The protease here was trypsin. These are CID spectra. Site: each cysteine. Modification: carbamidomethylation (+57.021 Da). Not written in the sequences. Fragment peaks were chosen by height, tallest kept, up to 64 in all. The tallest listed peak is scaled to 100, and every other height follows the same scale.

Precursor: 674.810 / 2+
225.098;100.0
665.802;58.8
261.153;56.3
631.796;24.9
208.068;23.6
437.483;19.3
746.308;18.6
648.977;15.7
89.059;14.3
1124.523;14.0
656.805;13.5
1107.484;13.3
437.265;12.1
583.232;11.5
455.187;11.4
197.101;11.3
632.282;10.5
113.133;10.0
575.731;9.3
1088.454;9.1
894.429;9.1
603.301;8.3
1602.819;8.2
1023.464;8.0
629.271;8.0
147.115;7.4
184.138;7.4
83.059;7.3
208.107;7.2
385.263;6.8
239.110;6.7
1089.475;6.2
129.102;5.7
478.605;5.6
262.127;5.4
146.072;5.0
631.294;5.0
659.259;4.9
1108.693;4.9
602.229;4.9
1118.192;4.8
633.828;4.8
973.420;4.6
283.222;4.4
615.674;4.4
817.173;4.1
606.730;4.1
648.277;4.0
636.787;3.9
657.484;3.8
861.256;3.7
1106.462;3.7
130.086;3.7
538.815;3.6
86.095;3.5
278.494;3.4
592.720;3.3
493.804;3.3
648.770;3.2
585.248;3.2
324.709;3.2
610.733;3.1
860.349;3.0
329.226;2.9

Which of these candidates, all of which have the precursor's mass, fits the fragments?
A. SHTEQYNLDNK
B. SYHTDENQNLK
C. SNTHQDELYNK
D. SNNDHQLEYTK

Select A (SHTEQYNLDNK). For the b and y ions, the match counts are 13 for A, 2 for B, 4 for C and 2 for D.

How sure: 99%
Fragment ions:
86.095  Imm-L/I
129.102  y1-18
130.086  y1-17
147.115  y1
197.101  a2
225.098  b2
261.153  y2
455.187  b4
603.301  y5
631.294  y10(2+)
665.802  p-18(2+)
746.308  b6
860.349  b7
894.429  y7
973.420  b8
1023.464  y8
1088.454  b9
1107.484  y9-17
1124.523  y9